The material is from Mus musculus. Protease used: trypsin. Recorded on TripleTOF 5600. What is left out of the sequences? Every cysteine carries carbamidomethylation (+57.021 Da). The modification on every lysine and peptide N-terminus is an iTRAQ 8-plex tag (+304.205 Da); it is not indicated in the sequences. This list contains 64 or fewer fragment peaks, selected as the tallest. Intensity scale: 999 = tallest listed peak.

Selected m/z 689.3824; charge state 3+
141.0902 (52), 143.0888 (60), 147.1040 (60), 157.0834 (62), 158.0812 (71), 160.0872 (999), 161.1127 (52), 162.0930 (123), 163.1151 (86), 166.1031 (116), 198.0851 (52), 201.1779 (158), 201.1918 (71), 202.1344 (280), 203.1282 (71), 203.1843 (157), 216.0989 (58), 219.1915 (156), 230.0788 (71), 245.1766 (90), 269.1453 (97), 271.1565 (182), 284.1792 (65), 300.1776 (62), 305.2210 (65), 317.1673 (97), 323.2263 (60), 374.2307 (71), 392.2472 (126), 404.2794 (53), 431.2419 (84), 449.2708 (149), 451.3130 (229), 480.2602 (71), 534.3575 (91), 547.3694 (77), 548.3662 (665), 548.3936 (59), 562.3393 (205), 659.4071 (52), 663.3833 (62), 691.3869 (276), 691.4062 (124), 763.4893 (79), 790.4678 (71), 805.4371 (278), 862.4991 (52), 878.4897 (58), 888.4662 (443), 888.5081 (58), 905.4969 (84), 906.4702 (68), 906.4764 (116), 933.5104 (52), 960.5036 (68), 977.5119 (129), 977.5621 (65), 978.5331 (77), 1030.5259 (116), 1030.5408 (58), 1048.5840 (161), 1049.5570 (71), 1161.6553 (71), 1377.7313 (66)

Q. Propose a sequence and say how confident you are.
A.
#1 SGLENTAALDNQPK (near certain)

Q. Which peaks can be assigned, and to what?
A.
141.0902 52 ?
143.0888 60 ?
147.1040 60 ?
157.0834 62 ?
158.0812 71 ?
160.0872 999 ?
161.1127 52 ?
162.0930 123 ?
163.1151 86 ?
166.1031 116 ?
198.0851 52 ?
201.1779 158 ?
201.1918 71 ?
202.1344 280 ?
203.1282 71 ?
203.1843 157 ?
216.0989 58 ?
219.1915 156 ?
230.0788 71 ?
245.1766 90 ?
269.1453 97 ?
271.1565 182 ?
284.1792 65 ?
300.1776 62 ?
305.2210 65 ?
317.1673 97 ?
323.2263 60 ?
374.2307 71 ?
392.2472 126 b1
404.2794 53 ?
431.2419 84 ?
449.2708 149 b2
451.3130 229 y1
480.2602 71 ?
534.3575 91 a3
547.3694 77 ?
548.3662 665 y2
548.3936 59 ?
562.3393 205 b3
659.4071 52 y3-NH3
663.3833 62 ?
691.3869 276 b4
691.4062 124 ?
763.4893 79 ?
790.4678 71 y4
805.4371 278 b5
862.4991 52 ?
878.4897 58 ?
888.4662 443 b6-H2O
888.5081 58 ?
905.4969 84 y5
906.4702 68 ?
906.4764 116 b6
933.5104 52 ?
960.5036 68 b7-NH3
977.5119 129 b7
977.5621 65 ?
978.5331 77 ?
1030.5259 116 ?
1030.5408 58 b8-H2O
1048.5840 161 ?
1049.5570 71 ?
1161.6553 71 b9
1377.7313 66 ?

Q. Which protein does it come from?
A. Melanoma inhibitory activity protein 2 (Mia2, Q91ZV0), residues 892 to 905.